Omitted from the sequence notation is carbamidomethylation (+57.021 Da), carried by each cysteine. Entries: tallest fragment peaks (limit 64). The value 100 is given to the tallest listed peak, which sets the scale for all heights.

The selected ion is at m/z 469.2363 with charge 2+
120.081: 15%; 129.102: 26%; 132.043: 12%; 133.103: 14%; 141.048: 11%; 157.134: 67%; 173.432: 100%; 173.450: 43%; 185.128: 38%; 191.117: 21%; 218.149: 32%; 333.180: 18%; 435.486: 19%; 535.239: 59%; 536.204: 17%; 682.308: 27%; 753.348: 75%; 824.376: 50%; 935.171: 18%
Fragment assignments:
218.15,y2
333.18,y3
535.24,y5
682.31,y6
753.35,y7
824.38,y8
185.13,b2
129.10,y1-H2O
157.13,a2
120.08,imm(F)
Shortlist:
1. LAAFSDDAK | confident, 99%
Modified residues: none | Formula: C41H64N10O15 | Precursor mass error: +3.0 ppm | Order not shown by the fragments: S5-D6, A8-K9

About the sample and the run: The specimen is from Mus musculus. Recorded for this sample: material: testis lysate; treatment: SLX/SLXL1 antibody immunoprecipitation. The enzyme used for digestion was trypsin. The spectra were recorded with HCD fragmentation.